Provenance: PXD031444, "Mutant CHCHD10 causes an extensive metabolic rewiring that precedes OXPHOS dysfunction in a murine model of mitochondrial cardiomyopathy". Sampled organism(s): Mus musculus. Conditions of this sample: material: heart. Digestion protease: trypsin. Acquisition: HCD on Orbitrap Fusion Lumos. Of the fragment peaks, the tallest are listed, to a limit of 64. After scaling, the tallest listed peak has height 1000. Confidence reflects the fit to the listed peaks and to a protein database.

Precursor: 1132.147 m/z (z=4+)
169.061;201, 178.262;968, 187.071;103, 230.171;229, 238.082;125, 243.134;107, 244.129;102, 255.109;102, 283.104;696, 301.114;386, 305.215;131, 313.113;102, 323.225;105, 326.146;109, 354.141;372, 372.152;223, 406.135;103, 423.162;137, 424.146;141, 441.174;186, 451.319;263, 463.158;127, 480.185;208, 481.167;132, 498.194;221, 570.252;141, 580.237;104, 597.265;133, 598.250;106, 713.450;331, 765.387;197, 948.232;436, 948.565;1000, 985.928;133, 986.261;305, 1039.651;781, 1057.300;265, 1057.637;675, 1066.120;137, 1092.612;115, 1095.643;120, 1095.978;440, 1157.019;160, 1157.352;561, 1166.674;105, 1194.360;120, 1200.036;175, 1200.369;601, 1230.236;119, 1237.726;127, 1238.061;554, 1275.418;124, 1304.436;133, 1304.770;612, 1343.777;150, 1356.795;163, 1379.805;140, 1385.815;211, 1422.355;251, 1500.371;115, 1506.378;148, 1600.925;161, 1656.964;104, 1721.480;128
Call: EGNASGVSLLEALDTILPPTRPTDK(tmtpro)PLRLPLQDVYK(tmtpro)
How sure: fairly confident, 90%
Next best: none
Elemental formula: C191[13C]14H340N48[15N]4O61; Bond coverage: 16 of 35; Taxon: Mus musculus
Interpreted peaks: 169.061 -> b2-H2O, 187.071 -> b2, 244.129 -> internal SGV, 283.104 -> b3-H2O, 301.114 -> b3, 305.215 -> cleaved tag, 354.141 -> b4-H2O, 372.152 -> b4, 441.174 -> b5-H2O, 451.319 -> y1, 498.194 -> b6-H2O, 597.265 -> b7-H2O, 598.250 -> b7-NH3, 713.450 -> y3, 948.232 -> y19+++, 948.565 -> y19+++ isotope, 985.928 -> y20+++, 986.261 -> y20+++ isotope, 1039.651 -> y12++, 1057.300 -> y22+++, 1057.637 -> y22+++ isotope, 1095.643 -> y23+++, 1095.978 -> y23+++ isotope, 1157.019 -> y25+++, 1157.352 -> y25+++ isotope, 1166.674 -> y7, 1200.036 -> y26+++, 1200.369 -> y26+++ isotope, 1237.726 -> y27+++, 1275.418 -> y28+++, 1304.436 -> y29+++